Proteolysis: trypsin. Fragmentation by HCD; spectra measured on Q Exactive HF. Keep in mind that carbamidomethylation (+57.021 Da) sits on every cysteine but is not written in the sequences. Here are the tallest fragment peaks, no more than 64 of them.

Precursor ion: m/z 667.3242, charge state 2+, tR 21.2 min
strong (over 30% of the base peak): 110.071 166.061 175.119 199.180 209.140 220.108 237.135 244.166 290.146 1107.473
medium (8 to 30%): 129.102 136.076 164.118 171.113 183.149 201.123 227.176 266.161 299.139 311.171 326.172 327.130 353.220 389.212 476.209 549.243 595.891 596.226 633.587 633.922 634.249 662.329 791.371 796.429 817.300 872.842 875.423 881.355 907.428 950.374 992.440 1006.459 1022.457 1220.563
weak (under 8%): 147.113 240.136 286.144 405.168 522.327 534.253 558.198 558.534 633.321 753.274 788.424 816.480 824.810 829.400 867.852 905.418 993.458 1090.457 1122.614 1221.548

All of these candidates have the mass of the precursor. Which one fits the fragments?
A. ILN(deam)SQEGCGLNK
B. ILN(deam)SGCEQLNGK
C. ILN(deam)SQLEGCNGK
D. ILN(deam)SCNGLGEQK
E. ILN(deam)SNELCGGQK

Answer: E (ILN(deam)SNELCGGQK). Match counts for b and y ions: 6 for A, 6 for B, 6 for C, 6 for D and 10 for E.

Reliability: 99%
Fragment matches:
m/z 147.11: y1 +K
m/z 389.21: y4 +GGQ
m/z 549.24: y5 +C
m/z 662.33: y6 +L
m/z 791.37: y7 +E
m/z 905.42: y8 +N
m/z 992.44: y9 +S
m/z 1107.47: y10 +N(deam)
m/z 1220.56: y11 +L
m/z 227.18: b2 +IL
m/z 129.10: y1-H2O
m/z 1090.46: y10-NH3
m/z 199.18: a2